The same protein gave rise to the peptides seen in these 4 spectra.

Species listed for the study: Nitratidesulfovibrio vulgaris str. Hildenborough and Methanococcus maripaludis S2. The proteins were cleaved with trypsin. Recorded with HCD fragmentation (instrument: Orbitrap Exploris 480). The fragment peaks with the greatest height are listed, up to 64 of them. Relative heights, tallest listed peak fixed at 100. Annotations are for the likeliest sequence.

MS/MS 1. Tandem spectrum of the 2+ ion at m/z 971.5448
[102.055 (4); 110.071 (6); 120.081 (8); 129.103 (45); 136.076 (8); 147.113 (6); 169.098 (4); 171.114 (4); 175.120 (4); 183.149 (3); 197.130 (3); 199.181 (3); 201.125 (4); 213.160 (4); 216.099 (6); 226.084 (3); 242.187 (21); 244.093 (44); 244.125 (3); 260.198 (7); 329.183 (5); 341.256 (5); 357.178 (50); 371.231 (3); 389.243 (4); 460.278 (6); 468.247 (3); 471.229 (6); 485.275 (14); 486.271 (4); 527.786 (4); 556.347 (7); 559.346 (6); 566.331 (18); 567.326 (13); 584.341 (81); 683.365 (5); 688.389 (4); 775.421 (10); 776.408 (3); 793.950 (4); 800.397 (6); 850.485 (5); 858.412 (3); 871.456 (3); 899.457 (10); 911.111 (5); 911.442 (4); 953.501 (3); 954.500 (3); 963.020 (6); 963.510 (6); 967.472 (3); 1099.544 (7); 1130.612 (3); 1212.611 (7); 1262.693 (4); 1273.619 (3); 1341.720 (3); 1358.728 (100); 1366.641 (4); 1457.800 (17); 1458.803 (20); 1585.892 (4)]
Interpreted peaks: y_12 (1358.728), b_5 (584.341), b_3 (357.178), y_1-H2O (129.103), b_2 (244.093), y_2-H2O (242.187), y_13 13C (1458.803), b_5-H2O (566.331), y_13 (1457.800), b_4 (485.275), y_7 (775.421), a_5 (556.347), y_2 (260.198), y_4 (460.278), int PMEL (471.229), y_1 (147.113), a_2 (216.099), prec-NH3++ (963.020), y_5 (559.346), a_3 (329.183), b_12-H2O++ (683.365), int LKV (341.256), y_14 (1585.892), y_3 (389.243), int VA (171.114), imm(E) (102.055), y_6 (688.389), b_9++ (527.786), int IS (201.125), y_3-H2O (371.231), int VP (197.130), b_2-H2O (226.084), b_4-NH3 (468.247)
Proposed peptides:
#1 NELKVPMELISEVAELK, 90%

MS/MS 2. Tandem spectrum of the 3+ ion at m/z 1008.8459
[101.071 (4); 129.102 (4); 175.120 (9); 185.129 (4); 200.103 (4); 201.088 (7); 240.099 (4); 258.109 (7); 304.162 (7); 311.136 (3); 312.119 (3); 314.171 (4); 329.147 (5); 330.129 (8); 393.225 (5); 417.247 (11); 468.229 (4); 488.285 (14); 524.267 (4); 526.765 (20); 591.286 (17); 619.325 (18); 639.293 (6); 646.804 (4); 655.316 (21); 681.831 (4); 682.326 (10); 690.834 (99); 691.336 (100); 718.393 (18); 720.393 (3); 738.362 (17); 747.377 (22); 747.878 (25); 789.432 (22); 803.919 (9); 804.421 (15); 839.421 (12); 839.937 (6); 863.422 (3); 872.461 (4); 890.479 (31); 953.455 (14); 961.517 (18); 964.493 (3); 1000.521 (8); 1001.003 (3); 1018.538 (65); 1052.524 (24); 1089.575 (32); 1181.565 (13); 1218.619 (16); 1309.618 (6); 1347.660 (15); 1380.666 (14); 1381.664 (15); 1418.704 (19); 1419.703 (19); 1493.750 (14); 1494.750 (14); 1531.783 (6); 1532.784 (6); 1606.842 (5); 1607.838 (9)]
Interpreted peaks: b_13++ 13C (691.336), b_13++ (690.834), y_10 (1018.538), y_11 (1089.575), y_8 (890.479), b_14++ 13C (747.878), b_10 (1052.524), b_14++ (747.377), y_7 (789.432), b_12++ (655.316), b_10++ (526.765), y_14 13C (1419.703), y_14 (1418.704), y_5 (619.325), y_9 (961.517), y_6 (718.393), b_11++ (591.286), b_7 (738.362), y_12 (1218.619), b_15++ 13C (804.421), b_13 13C (1381.664), y_13 (1347.660), y_4 (488.285), b_9 (953.455), b_14 13C (1494.750), b_14 (1493.750), b_13 (1380.666), b_11 (1181.565), y_3 (417.247), b_13-NH3++ (682.326), b_15++ (803.919), b_15 13C (1607.838), y_1 (175.120), y_10-H2O (1000.521), int AEE (330.129), int AE (201.088), int EQ (258.109), y_2 (304.162), y_15 13C (1532.784), b_12 (1309.618), b_6 (639.293), y_15 (1531.783), b_15 (1606.842), b_4 (393.225), int EQA (329.147), b_5 (524.267), b_12-NH3++ (646.804), b_13-H2O++ (681.831), int EQ-H2O (240.099), b_9-H2O++ (468.229), y_8-H2O (872.461), int IAE (314.171), imm(Q) (101.071), int AL (185.129), int QA (200.103), int AEE-H2O (312.119), int EQA-H2O (311.136)
Proposed peptides:
#1 HGVVMDVTNVEQALIAEEAGATAVMALER, 99%

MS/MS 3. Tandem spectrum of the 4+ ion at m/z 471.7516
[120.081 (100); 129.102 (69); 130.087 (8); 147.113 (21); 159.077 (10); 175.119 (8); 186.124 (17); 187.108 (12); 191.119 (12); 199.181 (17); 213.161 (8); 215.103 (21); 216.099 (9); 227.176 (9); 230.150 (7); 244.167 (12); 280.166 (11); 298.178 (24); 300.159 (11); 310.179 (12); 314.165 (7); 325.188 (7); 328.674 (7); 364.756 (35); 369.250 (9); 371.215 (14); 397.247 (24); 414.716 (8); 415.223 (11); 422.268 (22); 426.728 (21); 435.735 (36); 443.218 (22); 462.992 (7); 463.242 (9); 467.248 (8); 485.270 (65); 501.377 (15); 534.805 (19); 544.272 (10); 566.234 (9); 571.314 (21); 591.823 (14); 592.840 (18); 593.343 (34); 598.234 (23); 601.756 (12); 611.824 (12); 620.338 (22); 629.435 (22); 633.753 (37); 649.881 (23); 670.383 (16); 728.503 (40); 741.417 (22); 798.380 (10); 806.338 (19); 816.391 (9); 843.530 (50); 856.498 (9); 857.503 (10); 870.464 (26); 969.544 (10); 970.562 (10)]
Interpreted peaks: y_8++ (485.270), y_7++ (435.735), y_7 (870.464), y_3 (443.218), y_11++ (620.338), y_6 (741.417), y_7-H2O++ (426.728), y_4 (571.314), y_9++ (534.805), y_5 (670.383), y_6++ (371.215), y_10++ (591.823), y_11-NH3++ (611.824), int VEA (300.159), b_9-H2O (798.380), y_8 (969.544), b_6 (544.272), b_9 (816.391), int GTG (216.099), prec-H2O++++ (467.248), y_1 (175.119), b_2 (230.150)
Proposed peptides:
#1 TKGEAGTGNVVEAVKHMR, 99%

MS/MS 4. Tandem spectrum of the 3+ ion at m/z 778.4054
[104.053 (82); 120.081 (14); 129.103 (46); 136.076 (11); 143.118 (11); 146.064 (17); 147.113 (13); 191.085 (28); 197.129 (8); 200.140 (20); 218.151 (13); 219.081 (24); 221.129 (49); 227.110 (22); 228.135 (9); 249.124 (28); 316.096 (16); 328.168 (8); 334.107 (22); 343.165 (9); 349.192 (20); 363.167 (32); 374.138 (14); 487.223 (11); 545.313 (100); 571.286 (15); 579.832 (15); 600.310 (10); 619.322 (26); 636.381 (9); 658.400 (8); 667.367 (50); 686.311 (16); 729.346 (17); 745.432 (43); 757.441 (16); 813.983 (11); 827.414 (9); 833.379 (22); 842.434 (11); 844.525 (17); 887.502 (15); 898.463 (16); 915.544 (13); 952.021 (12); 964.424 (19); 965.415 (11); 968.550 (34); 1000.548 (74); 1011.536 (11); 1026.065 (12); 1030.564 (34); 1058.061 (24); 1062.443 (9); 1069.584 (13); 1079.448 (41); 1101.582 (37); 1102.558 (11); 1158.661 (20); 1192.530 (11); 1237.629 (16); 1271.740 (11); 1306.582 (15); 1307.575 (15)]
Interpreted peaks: y_5 (545.313), imm(M) (104.053), y_18++ (1000.548), y_18+++ (667.367), y_1-H2O (129.103), y_7 (745.432), y_20++ (1101.582), y_18-CH4SO++ (968.550), y_10 (1030.564), a_2 (191.085), y_19++ (1058.061), b_2 (219.081), b_3 (334.107), y_3 (349.192), y_2-H2O (200.140), y_11 (1158.661), y_14++ (757.441), b_3-H2O (316.096), y_16++ (887.502), y_11++ (579.832), int PEM[Oxidation] (374.138), y_20-CH4SO++ (1069.584), y_2 (218.151), y_9 (915.544), y_1 (147.113), y_19-CH4SO++ (1026.065), y_17++ (952.021), int PEM[Oxidation]I (487.223), y_12 (1271.740), y_15++ (813.983), int PEM[Oxidation]IL (600.310), b_9 (1062.443), y_12++ (636.381), y_6 (658.400), int PV (197.129), int PVM (328.168)
Proposed peptides:
#1 MSDPEM[Oxidation]ILEIKDAVSIPVMAK, 99%

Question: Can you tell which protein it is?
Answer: Pyridoxal 5'-phosphate synthase subunit PdxS (pdxS, Q6M115, Methanococcus maripaludis).

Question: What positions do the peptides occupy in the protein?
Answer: HGVVMDVTNVEQALIAEEAGATAVMALER (19-47), MSDPEMILEIKDAVSIPVMAK (61-81), TKGEAGTGNVVEAVKHMR (148-165), NELKVPMELISEVAELK (192-208).

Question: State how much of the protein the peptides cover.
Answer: Out of 299 residues, 85; that is 28%.